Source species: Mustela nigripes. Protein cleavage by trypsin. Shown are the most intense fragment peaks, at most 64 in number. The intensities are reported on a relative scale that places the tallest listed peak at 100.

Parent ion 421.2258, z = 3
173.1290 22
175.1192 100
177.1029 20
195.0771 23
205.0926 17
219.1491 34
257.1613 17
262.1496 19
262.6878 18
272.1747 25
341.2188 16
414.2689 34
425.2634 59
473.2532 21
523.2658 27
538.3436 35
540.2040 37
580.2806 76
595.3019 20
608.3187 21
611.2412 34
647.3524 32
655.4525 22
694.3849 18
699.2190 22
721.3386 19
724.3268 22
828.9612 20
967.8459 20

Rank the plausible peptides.
HSDEAALILHR
Reliability: 99%
Other contenders: none

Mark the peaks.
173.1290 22 unassigned
175.1192 100 y1
177.1029 20 unassigned
195.0771 23 unassigned
205.0926 17 unassigned
219.1491 34 unassigned
257.1613 17 unassigned
262.1496 19 unassigned
262.6878 18 unassigned
272.1747 25 unassigned
341.2188 16 unassigned
414.2689 34 unassigned
425.2634 59 y3
473.2532 21 unassigned
523.2658 27 unassigned
538.3436 35 y4
540.2040 37 b5
580.2806 76 unassigned
595.3019 20 unassigned
608.3187 21 unassigned
611.2412 34 b6
647.3524 32 unassigned
655.4525 22 unassigned
694.3849 18 unassigned
699.2190 22 unassigned
721.3386 19 unassigned
724.3268 22 b7
828.9612 20 unassigned
967.8459 20 unassigned